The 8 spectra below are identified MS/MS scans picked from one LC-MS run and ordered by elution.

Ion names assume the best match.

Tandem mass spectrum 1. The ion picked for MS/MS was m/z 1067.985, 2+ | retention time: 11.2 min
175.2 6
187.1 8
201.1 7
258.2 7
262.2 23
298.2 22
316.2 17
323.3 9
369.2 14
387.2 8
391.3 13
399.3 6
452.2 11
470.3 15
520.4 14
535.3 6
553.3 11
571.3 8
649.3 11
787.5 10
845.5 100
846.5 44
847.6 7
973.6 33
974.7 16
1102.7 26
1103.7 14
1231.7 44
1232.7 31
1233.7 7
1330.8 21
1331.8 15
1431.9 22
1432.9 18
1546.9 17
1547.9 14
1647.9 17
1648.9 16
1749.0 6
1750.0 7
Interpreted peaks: y1 at 175.2, b2 at 187.1, y2 at 262.2, b3-H2O at 298.2, b3 at 316.2, b4-H2O at 369.2, b4 at 387.2, y3 at 391.3, b5-H2O at 470.3, y4 at 520.4, b6-H2O at 571.3, y5 at 649.3, b8-H2O at 787.5, y7 at 845.5, y7 13C at 846.5, y8 at 973.6, y8 13C at 974.7, y9 at 1102.7, y9 13C at 1103.7, y10 at 1231.7, y10 13C at 1232.7, y11 at 1330.8, y11 13C at 1331.8, y12 at 1431.9, y12 13C at 1432.9, y13 at 1546.9, y13 13C at 1547.9, y14 at 1647.9, y14 13C at 1648.9, y15 at 1749.0, y15 13C at 1750.0
Leading candidate: EGEATTDTVEEKPVEEESR, firm
Chemical formula: C86H139N23O40
Organism: Apis mellifera
Precursor neutral mass: 2133.955 Da
Order not shown by the fragments: E1-G2, P13-V14

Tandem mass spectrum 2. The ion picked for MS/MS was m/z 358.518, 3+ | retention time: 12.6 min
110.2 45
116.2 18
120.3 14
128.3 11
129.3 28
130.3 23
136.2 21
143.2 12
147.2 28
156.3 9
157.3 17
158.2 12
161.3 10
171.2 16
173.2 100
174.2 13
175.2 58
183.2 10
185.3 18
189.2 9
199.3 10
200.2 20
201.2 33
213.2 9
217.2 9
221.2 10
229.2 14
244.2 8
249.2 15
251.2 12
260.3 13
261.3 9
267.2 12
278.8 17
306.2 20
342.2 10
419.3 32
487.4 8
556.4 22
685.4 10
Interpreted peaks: imm H at 110.2, a2 at 173.2, y1 at 175.2, b2-H2O at 183.2, b2 at 201.2, a3 at 260.3, y4++ at 278.8, y2 at 306.2, y3 at 419.3, y4 at 556.4, y5 at 685.4
Leading candidate: SLSTEHLMR, firm
Chemical formula: C44H76N14O15S
Organism: Apis mellifera
Precursor neutral mass: 1072.532 Da
Order not shown by the fragments: S1-L2, S3-T4

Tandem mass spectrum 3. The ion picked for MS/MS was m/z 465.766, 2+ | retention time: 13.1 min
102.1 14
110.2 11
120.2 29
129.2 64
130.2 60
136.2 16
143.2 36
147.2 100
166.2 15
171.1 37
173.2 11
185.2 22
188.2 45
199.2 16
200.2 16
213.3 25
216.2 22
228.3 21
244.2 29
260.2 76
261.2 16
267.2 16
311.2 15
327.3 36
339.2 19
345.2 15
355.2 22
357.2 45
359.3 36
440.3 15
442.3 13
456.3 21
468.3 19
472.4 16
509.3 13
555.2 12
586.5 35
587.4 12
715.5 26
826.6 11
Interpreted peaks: y1-H2O at 129.2, y1 at 147.2, a2 at 188.2, b2-NH3 at 199.2, b2 at 216.2, y2 at 260.2, b3-H2O at 327.3, b3 at 345.2, y3 at 359.3, b4-NH3 at 442.3, y4 at 472.4, b5-NH3 at 555.2, y5 at 586.5, y5 13C at 587.4, y6 at 715.5
Leading candidate: NTENLVIK, firm
Chemical formula: C40H71N11O14
Organism: Apis mellifera
Precursor neutral mass: 929.517 Da
Order not shown by the fragments: N1-T2

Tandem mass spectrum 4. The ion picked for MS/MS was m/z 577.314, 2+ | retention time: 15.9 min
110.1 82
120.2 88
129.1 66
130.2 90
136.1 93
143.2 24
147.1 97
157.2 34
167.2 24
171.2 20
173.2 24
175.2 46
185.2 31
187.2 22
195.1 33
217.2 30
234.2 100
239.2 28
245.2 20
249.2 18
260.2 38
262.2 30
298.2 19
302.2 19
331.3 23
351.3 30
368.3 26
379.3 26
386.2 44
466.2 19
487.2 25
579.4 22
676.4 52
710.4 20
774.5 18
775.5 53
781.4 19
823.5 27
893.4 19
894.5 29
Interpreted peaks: imm H at 110.1, y1-H2O at 129.1, y1-NH3 at 130.2, y1 at 147.1, a2 at 157.2, b2-H2O at 167.2, b2 at 185.2, y2 at 260.2, y3 at 331.3, a4 at 351.3, b4 at 379.3, b5 at 466.2, b6 at 579.4, y7 at 775.5, b8 at 823.5, b9 at 894.5
Leading candidate: LAGHSLEDAIK, firm
Chemical formula: C50H84N14O17
Organism: Apis mellifera
Precursor neutral mass: 1152.613 Da
Order not shown by the fragments: L1-A2, G3-H4, E7-D8

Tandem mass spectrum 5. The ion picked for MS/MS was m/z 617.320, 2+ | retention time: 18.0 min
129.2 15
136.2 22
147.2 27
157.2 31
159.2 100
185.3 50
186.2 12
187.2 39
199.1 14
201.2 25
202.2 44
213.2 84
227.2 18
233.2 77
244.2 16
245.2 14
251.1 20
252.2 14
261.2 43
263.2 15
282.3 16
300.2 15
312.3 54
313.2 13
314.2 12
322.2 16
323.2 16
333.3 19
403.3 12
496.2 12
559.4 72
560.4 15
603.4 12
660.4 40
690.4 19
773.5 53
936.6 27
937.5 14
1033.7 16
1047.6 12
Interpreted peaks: y1-H2O at 129.2, y1 at 147.2, a2 at 159.2, b2 at 187.2, y2-NH3 at 201.2, y4 at 403.3, y6 at 603.4, y7 at 690.4, y10 at 1047.6
Leading candidate: SVEDLSSINAAK, good
Chemical formula: C51H88N14O21
Organism: Apis mellifera
Precursor neutral mass: 1232.625 Da
Order not shown by the fragments: S1-V2, E3-L5, S7-I8, N9-A11

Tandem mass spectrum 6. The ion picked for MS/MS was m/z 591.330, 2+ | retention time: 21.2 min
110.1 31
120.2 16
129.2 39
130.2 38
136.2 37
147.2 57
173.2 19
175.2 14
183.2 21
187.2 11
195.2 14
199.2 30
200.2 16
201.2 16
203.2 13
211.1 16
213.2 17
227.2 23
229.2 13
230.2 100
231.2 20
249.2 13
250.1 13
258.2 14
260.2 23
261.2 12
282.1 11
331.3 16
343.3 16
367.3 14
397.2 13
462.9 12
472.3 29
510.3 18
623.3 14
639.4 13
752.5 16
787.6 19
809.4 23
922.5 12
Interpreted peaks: imm H at 110.1, y1-H2O at 129.2, y1 at 147.2, a2 at 173.2, b2-H2O at 183.2, b2 at 201.2, a3 at 230.2, b3 at 258.2, y2 at 260.2, y3 at 331.3, a4 at 367.3, y8++ at 462.9, b5 at 510.3, b6 at 623.3, b7 at 752.5, y7 at 787.6, b9 at 922.5
Leading candidate: ISGHDIEVAIK, firm
Chemical formula: C52H88N14O17
Organism: Apis mellifera
Precursor neutral mass: 1180.645 Da
Order not shown by the fragments: I1-S2

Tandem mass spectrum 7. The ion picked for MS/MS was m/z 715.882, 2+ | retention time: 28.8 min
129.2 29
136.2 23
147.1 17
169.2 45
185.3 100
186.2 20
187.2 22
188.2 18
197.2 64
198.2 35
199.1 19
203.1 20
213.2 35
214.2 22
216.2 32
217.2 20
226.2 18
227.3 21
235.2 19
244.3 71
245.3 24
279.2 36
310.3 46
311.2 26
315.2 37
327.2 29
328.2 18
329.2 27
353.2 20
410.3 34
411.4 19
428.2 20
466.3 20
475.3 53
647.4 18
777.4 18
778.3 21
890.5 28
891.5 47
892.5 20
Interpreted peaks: y1-H2O at 129.2, y1 at 147.1, a2 at 185.3, b2 at 213.2, y2-H2O at 226.2, y2 at 244.3, b3-NH3 at 310.3, y3 at 315.2, b3 at 327.2, b4-H2O at 410.3, b4 at 428.2, y7 at 777.4, y8 at 890.5
Leading candidate: LVNTIIMTDDAPK, firm
Chemical formula: C62H107N15O21S
Organism: Apis mellifera
Precursor neutral mass: 1429.749 Da
Order not shown by the fragments: L1-V2, M7-D10

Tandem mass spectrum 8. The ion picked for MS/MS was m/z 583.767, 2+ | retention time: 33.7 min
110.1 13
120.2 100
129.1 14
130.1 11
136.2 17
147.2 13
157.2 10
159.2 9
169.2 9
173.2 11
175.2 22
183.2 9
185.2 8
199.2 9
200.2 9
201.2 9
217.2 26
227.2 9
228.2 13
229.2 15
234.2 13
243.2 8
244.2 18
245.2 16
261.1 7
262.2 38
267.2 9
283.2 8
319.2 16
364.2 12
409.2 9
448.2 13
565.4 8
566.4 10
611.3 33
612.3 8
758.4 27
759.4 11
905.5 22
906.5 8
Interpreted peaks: imm Y at 136.2, y1-H2O at 157.2, y1 at 175.2, a2 at 234.2, b2-H2O or y2-H2O at 244.2, y2 or b2 at 262.2, y3 at 319.2, b3 at 409.2, y4 at 448.2, y5 at 611.3, y5 13C at 612.3, y6 at 758.4, y6 13C at 759.4, y7 at 905.5, y7 13C at 906.5
Leading candidate: FNFFYEGSR, firm
Chemical formula: C56H71N13O15
Organism: Apis mellifera
Precursor neutral mass: 1165.519 Da
Order not shown by the fragments: F1-N2, G7-S8

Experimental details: The sample comes from Apis mellifera. The sample: material: hemocytes; extract: cell-surface tryptic shaving peptides. The digestion used trypsin. Instrument used: Orbitrap Exploris 240. Fragmentation used: HCD. Fragment masses are of low resolution, good to about 0.5 m/z.